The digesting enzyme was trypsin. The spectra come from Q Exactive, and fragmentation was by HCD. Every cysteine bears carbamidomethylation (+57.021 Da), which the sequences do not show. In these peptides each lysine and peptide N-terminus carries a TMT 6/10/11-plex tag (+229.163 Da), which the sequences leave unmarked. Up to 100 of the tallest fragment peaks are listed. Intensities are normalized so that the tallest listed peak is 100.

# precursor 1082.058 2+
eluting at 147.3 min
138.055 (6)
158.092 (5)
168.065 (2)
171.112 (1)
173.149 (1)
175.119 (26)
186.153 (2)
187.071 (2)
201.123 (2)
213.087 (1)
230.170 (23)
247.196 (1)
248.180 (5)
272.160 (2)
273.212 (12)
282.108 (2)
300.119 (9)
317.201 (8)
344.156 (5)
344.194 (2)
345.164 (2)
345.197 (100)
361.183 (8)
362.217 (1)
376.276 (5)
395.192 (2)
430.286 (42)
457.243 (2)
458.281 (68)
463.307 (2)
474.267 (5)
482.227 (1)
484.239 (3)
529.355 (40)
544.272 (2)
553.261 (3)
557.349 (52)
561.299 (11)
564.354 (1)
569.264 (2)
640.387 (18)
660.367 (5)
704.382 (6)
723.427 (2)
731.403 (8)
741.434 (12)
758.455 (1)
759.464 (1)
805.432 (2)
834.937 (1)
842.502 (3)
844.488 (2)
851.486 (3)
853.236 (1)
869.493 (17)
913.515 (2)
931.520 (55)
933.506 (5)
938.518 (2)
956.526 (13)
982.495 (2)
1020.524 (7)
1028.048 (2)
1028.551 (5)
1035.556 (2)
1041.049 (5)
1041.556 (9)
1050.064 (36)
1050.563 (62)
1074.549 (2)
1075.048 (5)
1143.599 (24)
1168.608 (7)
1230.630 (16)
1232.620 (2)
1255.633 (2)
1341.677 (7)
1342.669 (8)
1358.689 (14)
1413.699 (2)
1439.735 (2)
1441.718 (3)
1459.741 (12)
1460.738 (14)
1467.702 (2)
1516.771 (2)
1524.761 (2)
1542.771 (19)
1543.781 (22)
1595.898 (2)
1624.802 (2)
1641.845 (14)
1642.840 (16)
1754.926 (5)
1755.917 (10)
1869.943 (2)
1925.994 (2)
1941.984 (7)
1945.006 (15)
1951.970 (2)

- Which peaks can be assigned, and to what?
  y1 = 175.12; y3 = 361.18; y4 = 474.27; y5 = 561.30; y6 = 660.37; y7 = 731.40; y8 = 844.49; y9 = 931.52; y11 = 1143.60; y12 = 1230.63; y13 = 1358.69; y14 = 1459.74; b1 = 345.20; b2 = 458.28; b3 = 557.35; b4 = 704.38; b5 = 805.43; b7 = 1020.52; y1-17 = 158.09; y3-17 = 344.16; y4-17 = 457.24; y5-17 = 544.27; y9-18 = 913.52; y14-18 = 1441.72; y15-64 = 1542.77; y16-64 = 1641.85; y17-64 = 1754.93; b4-64 = 640.39; b5-64 = 741.43; b6-64 = 869.49; b7-64 = 956.53; b9-64 = 1168.61; b10-64 = 1255.63; a1 = 317.20; a2 = 430.29; a3 = 529.36; parent-64(2+) = 1050.06; int AV = 171.11; int GE = 187.07; int SL = 201.12; int PD = 213.09; int SLA = 272.16; int SPD-18 = 282.11; int SPD = 300.12; int PDSLA = 484.24; cleaved tag = 230.17; parent-64(2+) M+1 = 1050.56; y14 M+1 = 1460.74; y15-64 M+1 = 1543.78; y16-64 M+1 = 1642.84; y17-64 M+1 = 1755.92

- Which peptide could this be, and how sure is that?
  DIVM[+15.9949]TQSPDSLAVSLGER
How sure: 99%
Alternative assignments: none close

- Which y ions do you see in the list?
  y1, y3, y4, y5, y6, y7, y8, y9, y11, y12, y13 and y14.